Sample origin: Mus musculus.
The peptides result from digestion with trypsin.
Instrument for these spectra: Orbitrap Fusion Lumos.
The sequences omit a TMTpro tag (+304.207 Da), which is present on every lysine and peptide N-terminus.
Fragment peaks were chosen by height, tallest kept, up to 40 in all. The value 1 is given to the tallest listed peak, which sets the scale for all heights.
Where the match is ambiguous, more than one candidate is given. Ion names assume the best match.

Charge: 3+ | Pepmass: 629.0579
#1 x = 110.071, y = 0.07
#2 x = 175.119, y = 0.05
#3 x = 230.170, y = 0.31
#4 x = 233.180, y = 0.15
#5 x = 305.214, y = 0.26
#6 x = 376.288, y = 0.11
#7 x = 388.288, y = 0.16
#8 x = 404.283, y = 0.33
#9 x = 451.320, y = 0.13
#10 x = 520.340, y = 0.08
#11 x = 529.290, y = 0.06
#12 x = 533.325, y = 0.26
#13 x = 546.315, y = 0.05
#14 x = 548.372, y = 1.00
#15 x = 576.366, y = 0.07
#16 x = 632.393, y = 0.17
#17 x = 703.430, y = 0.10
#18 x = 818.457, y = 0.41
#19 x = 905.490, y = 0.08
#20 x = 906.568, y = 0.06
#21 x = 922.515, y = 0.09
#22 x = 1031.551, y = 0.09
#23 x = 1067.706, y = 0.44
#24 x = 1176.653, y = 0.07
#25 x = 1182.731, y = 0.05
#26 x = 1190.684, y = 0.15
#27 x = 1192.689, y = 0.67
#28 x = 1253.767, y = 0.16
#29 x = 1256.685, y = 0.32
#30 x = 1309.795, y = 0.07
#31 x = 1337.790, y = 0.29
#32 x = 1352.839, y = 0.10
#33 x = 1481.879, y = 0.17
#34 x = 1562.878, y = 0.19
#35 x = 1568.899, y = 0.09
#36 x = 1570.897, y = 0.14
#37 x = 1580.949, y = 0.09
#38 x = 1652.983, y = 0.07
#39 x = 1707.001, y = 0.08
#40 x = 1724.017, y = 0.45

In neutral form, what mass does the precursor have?
Multiplying (m/z − 1.00728) by 3 gives a neutral mass of 1884.152 Da.

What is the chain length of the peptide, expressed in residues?
9 amino acid residues.

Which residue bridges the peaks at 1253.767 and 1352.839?
The two peaks differ by 99.072; this matches valine (V), residue mass 99.068.

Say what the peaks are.
- 451.320: y1 +K
- 548.372: y2 +P
- 1067.706: y4 +SK
- 1182.731: y5 +D
- 1253.767: y6 +A
- 1352.839: y7 +V
- 1481.879: y8 +E
- 404.283: b1 +V
- 533.325: b2 +E
- 632.393: b3 +V
- 703.430: b4 +A
- 818.457: b5 +D
- 905.490: b6 +S
- 1337.790: b7 +K
- 376.288: a1
- 1309.795: a7
- 520.340: internal SK
- 305.214: tag ion

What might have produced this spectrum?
{"VEVADSKPK": "high, 99%"}

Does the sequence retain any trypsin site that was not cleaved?
Missed cleavages: none.

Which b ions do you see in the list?
b1, b2, b3, b4, b5, b6 and b7.

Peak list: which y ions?
y1, y2, y4, y5, y6, y7 and y8.

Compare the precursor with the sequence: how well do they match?
That is an error of +0.9 ppm, since the calculated m/z is 629.0573.